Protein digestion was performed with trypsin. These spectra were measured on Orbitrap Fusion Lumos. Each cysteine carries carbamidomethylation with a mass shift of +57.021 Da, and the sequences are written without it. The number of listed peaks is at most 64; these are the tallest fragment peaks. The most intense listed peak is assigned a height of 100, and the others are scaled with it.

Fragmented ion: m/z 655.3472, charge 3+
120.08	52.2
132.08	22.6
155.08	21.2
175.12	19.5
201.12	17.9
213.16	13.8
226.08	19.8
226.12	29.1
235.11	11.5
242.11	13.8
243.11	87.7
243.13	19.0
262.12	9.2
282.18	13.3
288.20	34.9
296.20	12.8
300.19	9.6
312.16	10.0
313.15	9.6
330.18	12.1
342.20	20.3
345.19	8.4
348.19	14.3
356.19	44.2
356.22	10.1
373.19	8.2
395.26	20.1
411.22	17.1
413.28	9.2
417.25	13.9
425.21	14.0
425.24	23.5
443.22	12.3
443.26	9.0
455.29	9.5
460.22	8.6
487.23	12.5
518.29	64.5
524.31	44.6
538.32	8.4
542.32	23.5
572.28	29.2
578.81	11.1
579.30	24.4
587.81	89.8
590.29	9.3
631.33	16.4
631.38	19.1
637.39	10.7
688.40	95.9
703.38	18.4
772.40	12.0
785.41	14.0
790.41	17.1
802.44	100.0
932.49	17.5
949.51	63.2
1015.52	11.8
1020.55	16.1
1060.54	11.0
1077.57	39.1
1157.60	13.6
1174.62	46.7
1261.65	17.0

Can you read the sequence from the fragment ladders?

At charge 3+, a precursor m/z of 655.3472 gives a neutral mass of 1963.020 Da.

Start at 19.018 (water plus a proton) and follow the y series from the C-terminus:
y1 175.12: +156.10 = R
y2 288.20: +113.08 = L/I
y3 417.25: +129.05 = E
y4 518.29: +101.04 = T
y5 631.38: +113.09 = L/I
y6 688.40: +57.02 = G
y7 802.44: +114.04 = N
y8 949.51: +147.07 = F
y9 1020.55: +71.04 = A
y10 1077.57: +57.02 = G
y11 1174.62: +97.05 = P
y12 1261.65: +87.03 = S
From the end of the y ladder to the whole peptide (MH+): 702.38 = an open gap

Starting from a proton (1.007), the b series reads from the N-terminus:
b2 243.11: +242.10 = a gap (could be N + Q, in either order)
b3 356.19: +113.08 = L/I
b4 443.22: +87.03 = S
b5 590.29: +147.07 = F
b6 703.38: +113.09 = L/I
b7 790.41: +87.03 = S
b ion 1015.52: +225.11 = a gap (could be P + Q, in either order)

What the steps support is (242.10 Da)LSFLSPGAFNGLTELR; they leave the rest open. Leu and Ile weigh the same, so both are written L.

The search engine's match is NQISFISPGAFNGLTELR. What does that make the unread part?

The gap of 242.10 is NQ, calculated 242.102.
Whole peptide: calculated 1963.016 Da, measured 1963.020.

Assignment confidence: firm
Fragment matches:
120.08,immonium F
155.08,internal PG
175.12,y1
201.12,internal IS
226.08,b2-NH3
226.12,internal PGA
235.11,internal SF
242.11,internal SPG
243.11,b2
243.13,internal EL
262.12,internal FN
288.20,y2
313.15,internal SPGA
330.18,internal ISF-H2O
348.19,internal ISF
356.19,b3
373.19,internal PGAF
417.25,y3
425.21,b4-H2O
443.22,b4
487.23,internal PGAFN
518.29,y4
572.28,b5-H2O
578.81,y11-H2O(2+)
579.30,y11-NH3(2+)
587.81,y11(2+)
590.29,b5
631.33,y12(2+)
631.38,y5
688.40,y6
703.38,b6
772.40,b7-H2O
785.41,y7-NH3
790.41,b7
802.44,y7
932.49,y8-NH3
949.51,y8
1015.52,b10
1020.55,y9
1060.54,y10-NH3
1077.57,y10
1157.60,y11-NH3
1174.62,y11
1261.65,y12